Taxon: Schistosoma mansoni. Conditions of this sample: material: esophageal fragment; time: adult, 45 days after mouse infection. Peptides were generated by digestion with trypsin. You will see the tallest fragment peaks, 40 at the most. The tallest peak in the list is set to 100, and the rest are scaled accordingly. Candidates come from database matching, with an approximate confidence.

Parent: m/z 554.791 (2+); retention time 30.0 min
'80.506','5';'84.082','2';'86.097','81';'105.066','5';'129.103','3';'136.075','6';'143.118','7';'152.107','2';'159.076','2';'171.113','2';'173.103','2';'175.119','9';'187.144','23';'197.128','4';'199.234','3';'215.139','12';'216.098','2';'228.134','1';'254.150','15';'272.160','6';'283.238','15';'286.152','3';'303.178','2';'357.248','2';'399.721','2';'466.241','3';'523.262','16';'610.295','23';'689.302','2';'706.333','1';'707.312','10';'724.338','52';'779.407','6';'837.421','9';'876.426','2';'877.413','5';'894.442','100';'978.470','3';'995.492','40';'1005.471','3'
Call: ITGLNSGYQR (prob. 0.99)
Modifications: none; Chemical formula: C47H77N15O16; Intensity explained: 89%; Bonds covered: 9 of 9; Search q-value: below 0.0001; Observed mass: 1107.567 Da; Order not fixed by the main ion series: none
Fragment matches:
175.119 → y1 +R
303.178 → y2 +Q
466.241 → y3 +Y
523.262 → y4 +G
610.295 → y5 +S
724.338 → y6 +N
837.421 → y7 +L
894.442 → y8 +G
995.492 → y9 +T
215.139 → b2 +IT
272.160 → b3 +G
286.152 → y2-NH3
706.333 → y6-H2O
707.312 → y6-NH3
876.426 → y8-H2O
877.413 → y8-NH3
978.470 → y9-NH3
197.128 → b2-H2O
254.150 → b3-H2O
187.144 → a2
143.118 → int(GL-CO)
159.076 → int(TG)
171.113 → int(GL)
228.134 → int(LN)
86.097 → L/I immonium
136.075 → Y immonium